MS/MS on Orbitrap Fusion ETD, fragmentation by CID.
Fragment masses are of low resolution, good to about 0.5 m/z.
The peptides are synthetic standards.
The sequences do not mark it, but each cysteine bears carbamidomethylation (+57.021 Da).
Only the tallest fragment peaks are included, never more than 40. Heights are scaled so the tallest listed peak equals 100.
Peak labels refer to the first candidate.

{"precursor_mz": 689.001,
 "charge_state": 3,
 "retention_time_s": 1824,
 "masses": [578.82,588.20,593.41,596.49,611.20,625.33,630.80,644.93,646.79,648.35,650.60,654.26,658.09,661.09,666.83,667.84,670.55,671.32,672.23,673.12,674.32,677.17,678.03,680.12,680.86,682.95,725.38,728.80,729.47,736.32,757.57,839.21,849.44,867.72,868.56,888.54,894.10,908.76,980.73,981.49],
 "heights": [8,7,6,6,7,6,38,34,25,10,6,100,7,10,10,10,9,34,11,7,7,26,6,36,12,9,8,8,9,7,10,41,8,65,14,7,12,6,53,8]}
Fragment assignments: 593.41 is y11++, 894.10 is y16++, 728.80 is b12++, 757.57 is b13++ +G, 839.21 is b14++ +Y, 867.72 is b15++ +G, 980.73 is b17++ +PE, 654.26 is b17+++
Candidate: DYDVHHLHRGLLGYGPES, 0.90
Mods: none
Elemental formula: C92H133N27O28
Backbone bonds with an ion: 7 of 17